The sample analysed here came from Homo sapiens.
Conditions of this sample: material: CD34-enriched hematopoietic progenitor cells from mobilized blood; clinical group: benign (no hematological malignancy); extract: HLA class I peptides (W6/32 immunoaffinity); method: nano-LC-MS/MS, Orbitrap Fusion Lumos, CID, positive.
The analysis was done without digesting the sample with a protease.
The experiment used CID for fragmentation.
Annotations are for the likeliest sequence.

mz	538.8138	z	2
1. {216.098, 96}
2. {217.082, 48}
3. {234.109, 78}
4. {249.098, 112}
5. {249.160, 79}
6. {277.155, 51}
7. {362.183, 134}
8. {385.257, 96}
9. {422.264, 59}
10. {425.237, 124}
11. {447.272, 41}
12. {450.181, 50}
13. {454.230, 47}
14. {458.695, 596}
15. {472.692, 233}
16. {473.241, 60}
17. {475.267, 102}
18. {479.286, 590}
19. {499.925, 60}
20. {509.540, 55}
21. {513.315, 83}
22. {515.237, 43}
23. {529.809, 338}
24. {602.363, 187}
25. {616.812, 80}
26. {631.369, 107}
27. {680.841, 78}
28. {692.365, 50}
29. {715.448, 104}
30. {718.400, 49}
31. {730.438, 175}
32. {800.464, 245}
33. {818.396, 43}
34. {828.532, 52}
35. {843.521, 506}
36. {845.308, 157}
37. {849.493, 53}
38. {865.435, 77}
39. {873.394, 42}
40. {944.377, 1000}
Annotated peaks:
216.098 y2-H2O
217.082 y2-NH3
234.109 y2
249.098 b2
362.183 b3
422.264 b7 2+
447.272 a4
475.267 b4
479.286 b8 2+
529.809 precursor-H2O 2+
602.363 y5
631.369 b5
715.448 y6
730.438 b6
828.532 y7
843.521 b7
Peptide: (pyro)-QHILRVLNT
Assignment confidence: very strong, 99%
Modified residues: cyclisation to pyroglutamate on the N-terminus; Molecular formula: C48H81N15O13; Theoretical neutral mass: 1075.6138 Da; Matched intensity: 44%; Cleavages seen: 7 of 8; Source protein: Small ribosomal subunit protein uS13 (RPS18, P62269); Order not shown by the fragments: Q1-H2